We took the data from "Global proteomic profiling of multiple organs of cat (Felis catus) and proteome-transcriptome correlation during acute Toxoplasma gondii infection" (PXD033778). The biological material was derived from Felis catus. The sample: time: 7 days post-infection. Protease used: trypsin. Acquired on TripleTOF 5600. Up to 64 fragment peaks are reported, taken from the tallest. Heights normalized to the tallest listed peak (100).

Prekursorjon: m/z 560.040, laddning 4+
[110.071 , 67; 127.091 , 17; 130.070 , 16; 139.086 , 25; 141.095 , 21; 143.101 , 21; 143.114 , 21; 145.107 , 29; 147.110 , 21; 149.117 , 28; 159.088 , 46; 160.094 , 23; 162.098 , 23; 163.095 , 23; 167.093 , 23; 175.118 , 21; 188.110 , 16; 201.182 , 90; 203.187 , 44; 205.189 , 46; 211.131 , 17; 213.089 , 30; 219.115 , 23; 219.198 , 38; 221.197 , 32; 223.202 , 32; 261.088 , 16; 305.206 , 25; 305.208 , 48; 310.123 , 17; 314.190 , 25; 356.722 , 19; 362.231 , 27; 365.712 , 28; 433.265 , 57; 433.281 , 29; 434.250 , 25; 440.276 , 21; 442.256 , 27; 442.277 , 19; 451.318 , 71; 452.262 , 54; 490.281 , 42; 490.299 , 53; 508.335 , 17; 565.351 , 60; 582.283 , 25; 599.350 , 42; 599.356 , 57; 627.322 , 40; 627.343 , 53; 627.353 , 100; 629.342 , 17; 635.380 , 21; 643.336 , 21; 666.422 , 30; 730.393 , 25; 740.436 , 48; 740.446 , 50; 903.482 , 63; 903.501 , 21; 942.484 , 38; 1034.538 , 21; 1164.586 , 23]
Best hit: (itraq8)-QGHIYMEM(ox)NFTNK(itraq8)
Probability correct: 80%
Other candidates: (itraq8)-QGHIYM(ox)EMNFTNK(itraq8) 15%
Measured neutral mass: 2236.131 Da
Peak assignments under the best match: {"451.318": "y1", "433.265": "b1", "490.299": "b2", "627.353": "b3", "740.436": "b4", "903.501": "b5", "1034.538": "b6", "599.356": "a3", "110.071": "H immonium"}